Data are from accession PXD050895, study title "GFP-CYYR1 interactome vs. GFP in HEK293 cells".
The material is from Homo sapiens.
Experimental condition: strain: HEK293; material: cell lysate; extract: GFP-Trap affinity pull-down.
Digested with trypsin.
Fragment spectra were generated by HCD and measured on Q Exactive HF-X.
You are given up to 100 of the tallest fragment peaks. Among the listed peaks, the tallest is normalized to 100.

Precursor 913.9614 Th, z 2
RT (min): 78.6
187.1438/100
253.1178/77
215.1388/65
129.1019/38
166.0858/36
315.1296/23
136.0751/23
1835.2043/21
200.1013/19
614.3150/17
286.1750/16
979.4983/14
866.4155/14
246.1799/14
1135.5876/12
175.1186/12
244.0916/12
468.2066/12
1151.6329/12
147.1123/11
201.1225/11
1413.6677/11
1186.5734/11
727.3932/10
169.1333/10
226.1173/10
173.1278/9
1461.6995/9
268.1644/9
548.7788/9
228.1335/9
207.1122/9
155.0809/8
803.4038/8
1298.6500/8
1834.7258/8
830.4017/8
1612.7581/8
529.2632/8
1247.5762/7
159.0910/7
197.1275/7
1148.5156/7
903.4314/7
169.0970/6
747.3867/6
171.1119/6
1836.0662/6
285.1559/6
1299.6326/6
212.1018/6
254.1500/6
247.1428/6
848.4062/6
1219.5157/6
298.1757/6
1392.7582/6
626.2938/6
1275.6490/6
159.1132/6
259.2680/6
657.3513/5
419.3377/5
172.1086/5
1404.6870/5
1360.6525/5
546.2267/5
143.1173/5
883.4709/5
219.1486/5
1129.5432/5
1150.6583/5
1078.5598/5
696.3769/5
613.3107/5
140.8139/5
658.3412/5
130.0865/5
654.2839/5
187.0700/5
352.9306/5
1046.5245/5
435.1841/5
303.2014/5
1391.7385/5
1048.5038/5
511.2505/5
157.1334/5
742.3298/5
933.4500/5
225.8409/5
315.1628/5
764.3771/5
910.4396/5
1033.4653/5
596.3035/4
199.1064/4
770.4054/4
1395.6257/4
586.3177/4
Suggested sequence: TIAQDYGVLKADEGISF
Match confidence: high, 99%
Modifications: none | Share of listed intensity explained: 53% | Bond coverage: 13 of 16 | From protein: Peroxiredoxin-1 (PRDX1, Q06830) | Specificity: one end was not made by the enzyme
Identified fragments: 166.0858 [y(1) +F]; 253.1178 [y(2) +S]; 866.4155 [y(8)]; 979.4983 [y(9) +L]; 1078.5598 [y(10) +V]; 1135.5876 [y(11) +G]; 1298.6500 [y(12) +Y]; 1413.6677 [y(13) +D]; 1612.7581 [y(15) +AQ]; 215.1388 [b(2) +TI]; 286.1750 [b(3) +A]; 529.2632 [b(5) +QD]; 848.4062 [b(8) +YGV]; 1275.6490 [b(12)]; 1404.6870 [b(13) +E]; 1461.6995 [b(14) +G]; 197.1275 [b(2)-H2O]; 268.1644 [b(3)-H2O]; 511.2505 [b(5)-H2O]; 830.4017 [b(8)-H2O]; 187.1438 [a(2)]; 143.1173 [int(GI-CO)]; 171.1119 [int(GI)]; 173.1278 [int(IS-CO)]; 187.0700 [int(AD)]; 200.1013 [int(AQ)]; 201.1225 [int(IS)]; 244.0916 [int(QD)]; 315.1296 [int(AQD)]; 315.1628 [int(KAD)]; 435.1841 [int(DYGV)]; 136.0751 [immonium Y]